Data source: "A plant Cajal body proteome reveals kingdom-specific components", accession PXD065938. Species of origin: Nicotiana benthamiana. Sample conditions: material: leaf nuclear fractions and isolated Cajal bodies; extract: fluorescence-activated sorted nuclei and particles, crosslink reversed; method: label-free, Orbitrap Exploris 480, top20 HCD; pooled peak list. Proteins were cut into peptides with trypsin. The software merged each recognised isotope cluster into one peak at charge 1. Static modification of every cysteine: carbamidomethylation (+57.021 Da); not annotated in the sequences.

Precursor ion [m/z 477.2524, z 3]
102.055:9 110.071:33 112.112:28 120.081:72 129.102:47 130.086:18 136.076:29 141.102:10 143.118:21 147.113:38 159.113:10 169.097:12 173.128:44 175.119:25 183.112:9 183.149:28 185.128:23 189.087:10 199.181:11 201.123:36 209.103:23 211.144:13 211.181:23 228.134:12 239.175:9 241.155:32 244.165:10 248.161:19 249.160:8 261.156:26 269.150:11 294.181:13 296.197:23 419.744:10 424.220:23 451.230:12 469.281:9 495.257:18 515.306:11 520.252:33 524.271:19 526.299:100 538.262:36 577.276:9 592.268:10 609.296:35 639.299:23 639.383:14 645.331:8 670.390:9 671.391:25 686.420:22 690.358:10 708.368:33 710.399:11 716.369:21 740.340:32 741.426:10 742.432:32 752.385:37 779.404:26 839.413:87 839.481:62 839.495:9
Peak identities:
mz,ion
102.06,imm(E)
110.07,imm(H)
129.10,y1-18
130.09,y1-17
136.08,imm(Y)
147.11,y1
209.10,b2
261.16,y3
424.22,y4
451.23,b4
495.26,y5
520.25,b5-18
538.26,b5
592.27,y6-17
609.30,y6
690.36,b7-18
708.37,b7
779.40,y8
Leading candidate: HALESLGLNAYGGK
Chance of being right: 0.99
Mods: none
Chemical formula: C63H100N18O20
Mass error: -0.5 ppm
Matched intensity: 30%
Bonds covered: 10 of 13
Stretches of unproven order: H1-A2, L3-E4